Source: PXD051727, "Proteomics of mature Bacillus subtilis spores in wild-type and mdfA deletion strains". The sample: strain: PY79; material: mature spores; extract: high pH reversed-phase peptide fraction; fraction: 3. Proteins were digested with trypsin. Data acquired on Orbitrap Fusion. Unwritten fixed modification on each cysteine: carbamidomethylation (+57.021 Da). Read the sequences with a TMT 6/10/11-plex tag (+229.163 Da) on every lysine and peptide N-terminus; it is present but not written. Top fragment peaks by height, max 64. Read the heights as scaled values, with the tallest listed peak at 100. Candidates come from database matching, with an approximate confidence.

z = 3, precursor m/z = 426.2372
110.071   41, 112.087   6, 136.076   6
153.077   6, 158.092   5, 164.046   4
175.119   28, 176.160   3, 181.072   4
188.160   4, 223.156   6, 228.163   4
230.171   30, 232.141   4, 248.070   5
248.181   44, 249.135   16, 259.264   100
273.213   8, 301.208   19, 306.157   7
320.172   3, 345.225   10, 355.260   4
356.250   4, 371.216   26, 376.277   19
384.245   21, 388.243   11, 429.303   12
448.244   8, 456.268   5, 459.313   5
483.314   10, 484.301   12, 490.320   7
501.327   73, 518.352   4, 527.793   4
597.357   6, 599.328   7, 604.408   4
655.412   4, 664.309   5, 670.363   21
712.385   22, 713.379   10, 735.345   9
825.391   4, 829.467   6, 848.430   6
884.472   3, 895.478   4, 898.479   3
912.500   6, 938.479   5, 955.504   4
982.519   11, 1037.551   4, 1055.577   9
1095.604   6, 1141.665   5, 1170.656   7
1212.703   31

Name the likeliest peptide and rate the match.
1) AM[+15.9949]VNDIGRR, 99%

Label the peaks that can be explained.
mz,ion
112.09,immonium R-NH3
158.09,y_1-NH3
175.12,y_1
230.17,intact tag
273.21,a_1
301.21,b_1
371.22,y_3-NH3
384.25,b_2-CH4SO
388.24,y_3
448.24,b_2
483.31,y_4-H2O
484.30,y_4-NH3
501.33,y_4
597.36,b_4-CH4SO
599.33,y_5-NH3
712.39,y_6-H2O
829.47,y_7
912.50,y_8-CH4SO